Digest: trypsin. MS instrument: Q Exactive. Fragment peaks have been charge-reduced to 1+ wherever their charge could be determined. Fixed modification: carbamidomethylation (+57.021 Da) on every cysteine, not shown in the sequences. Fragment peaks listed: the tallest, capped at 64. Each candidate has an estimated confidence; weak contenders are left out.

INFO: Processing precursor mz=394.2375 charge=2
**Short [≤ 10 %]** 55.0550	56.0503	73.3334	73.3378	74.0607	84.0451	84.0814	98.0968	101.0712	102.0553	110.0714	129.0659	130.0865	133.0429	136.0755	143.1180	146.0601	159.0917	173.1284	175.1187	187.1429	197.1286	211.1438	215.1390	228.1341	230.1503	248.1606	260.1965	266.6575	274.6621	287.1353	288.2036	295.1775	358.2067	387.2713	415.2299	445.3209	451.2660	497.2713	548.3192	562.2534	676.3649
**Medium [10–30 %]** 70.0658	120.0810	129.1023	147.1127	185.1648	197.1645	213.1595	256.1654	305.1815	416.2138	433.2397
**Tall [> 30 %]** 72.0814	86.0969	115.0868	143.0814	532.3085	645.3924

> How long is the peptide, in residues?
7 residues long.

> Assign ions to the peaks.
147.1127 [y1 +K]; 248.1606 [y2 +T]; 305.1815 [y3 +G]; 433.2397 [y4 +Q]; 532.3085 [y5 +V]; 266.6575 [y5 2+]; 645.3924 [y6 +L]; 143.0814 [b1 +[Carbamyl]-V]; 256.1654 [b2 +L]; 129.1023 [y1-H2O]; 130.0865 [y1-NH3]; 230.1503 [y2-H2O]; 415.2299 [y4-H2O]; 416.2138 [y4-NH3]; 115.0868 [a1]; 185.1648 [int LV-CO]; 213.1595 [int LV]; 228.1341 [int VQ]; 287.1353 [int QGT]; 72.0814 [imm V]; 74.0607 [imm T]; 84.0451 [imm Q-NH3]; 84.0814 [imm K-NH3]; 86.0969 [imm L/I]; 101.0712 [imm Q]

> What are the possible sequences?
1. [Carbamyl]-VLVQGTK	90%

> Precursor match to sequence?
Since the calculated m/z is 394.2373, the error works out to +0.6 ppm.

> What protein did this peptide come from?
3-keto-disaccharide hydrolase domain-containing protein (NEMVEDRAFT_v1g246689, A7SQ30), residues 152 to 158.